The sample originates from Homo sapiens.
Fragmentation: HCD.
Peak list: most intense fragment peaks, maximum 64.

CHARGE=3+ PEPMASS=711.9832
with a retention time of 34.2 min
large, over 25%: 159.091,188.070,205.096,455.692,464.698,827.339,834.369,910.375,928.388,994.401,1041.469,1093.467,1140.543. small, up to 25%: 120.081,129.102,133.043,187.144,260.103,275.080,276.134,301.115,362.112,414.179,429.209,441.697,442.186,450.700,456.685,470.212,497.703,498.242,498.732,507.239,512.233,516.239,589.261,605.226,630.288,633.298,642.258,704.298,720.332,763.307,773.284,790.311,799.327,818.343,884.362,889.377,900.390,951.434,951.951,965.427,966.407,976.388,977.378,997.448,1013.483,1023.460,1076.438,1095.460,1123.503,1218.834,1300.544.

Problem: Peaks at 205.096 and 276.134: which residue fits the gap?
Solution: The separation is 71.038, consistent with alanine (A) at residue mass 71.037.

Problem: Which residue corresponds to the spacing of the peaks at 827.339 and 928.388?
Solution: Difference 101.049, in line with threonine (T) (residue mass 101.048).

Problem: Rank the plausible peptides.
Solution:
1. FNAHGDANTIVC[+57.0215]NSKDGGAW - 99%

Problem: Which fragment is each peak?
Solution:
- y1+, 205.10
- y2+, 276.13
- y6+, 633.30
- y7+, 720.33
- y8+, 834.37
- y9+, 994.40
- y9++, 497.70
- y10+, 1093.47
- b4+, 470.21
- b6+, 642.26
- b8+, 827.34
- b8++, 414.18
- b9+, 928.39
- b9++, 464.70
- b10+, 1041.47
- b11+, 1140.54
- b19++, 965.43
- y9-H2O+, 976.39
- y9-NH3+, 977.38
- y10-NH3+, 1076.44
- b9-H2O+, 910.38
- b9-H2O++, 455.69
- b10-H2O+, 1023.46
- b10-H2O++, 512.23
- b11-NH3+, 1123.50
- a9+, 900.39
- a10+, 1013.48
- int(VC[+57.0215]), 260.10
- int(C[+57.0215]N), 275.08
- int(DAN), 301.12
- int(C[+57.0215]NS), 362.11
- F immonium, 120.08
- C(cam) immonium, 133.04
- W immonium, 159.09

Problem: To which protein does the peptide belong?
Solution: Galectin-1 (LGALS1, P09382), residues 50 to 69.

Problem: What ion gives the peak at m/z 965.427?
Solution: The annotation at m/z 965.427 is b19++, which stands for the first 19 residues (FNAHGDANTIVCNSKDGGA), charge 2+.

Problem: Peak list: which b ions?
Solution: b4, b6, b8, b9, b10, b11 and b19.